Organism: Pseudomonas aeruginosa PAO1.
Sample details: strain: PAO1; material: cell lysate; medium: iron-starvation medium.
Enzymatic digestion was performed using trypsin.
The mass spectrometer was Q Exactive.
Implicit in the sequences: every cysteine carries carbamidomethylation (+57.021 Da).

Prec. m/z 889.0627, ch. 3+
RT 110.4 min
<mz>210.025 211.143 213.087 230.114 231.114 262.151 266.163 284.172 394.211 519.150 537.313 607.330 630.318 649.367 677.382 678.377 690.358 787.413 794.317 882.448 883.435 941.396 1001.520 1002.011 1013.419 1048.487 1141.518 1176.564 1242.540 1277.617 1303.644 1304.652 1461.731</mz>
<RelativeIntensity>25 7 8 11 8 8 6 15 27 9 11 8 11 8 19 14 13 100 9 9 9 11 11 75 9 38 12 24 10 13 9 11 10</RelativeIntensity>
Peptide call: DCNEKFFATQFTQCTPPTMVSR (high)
Modifications: only the fixed ones
Molecular formula: C114H173N31O37S3
Calculated mass: 2664.1771 Da
Matched intensity: 46%
Cleavages seen: 9 of 21
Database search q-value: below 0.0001
From protein: Glutathione synthetase (gshB, Q9I697)
Protein positions: 122-143
Protein's organism: Pseudomonas aeruginosa
Stretches of unproven order: D1-E4, K5-F6, A8-F11, C14-T15, P17-V20, S21-R22
Fragment annotation:
mz,ion
230.114,internal-TQ
262.151,y2
394.211,y7^2
519.150,b4
690.358,y6
787.413,y7
794.317,b6
941.396,b7
1048.487,y9
1176.564,y10
1277.617,y11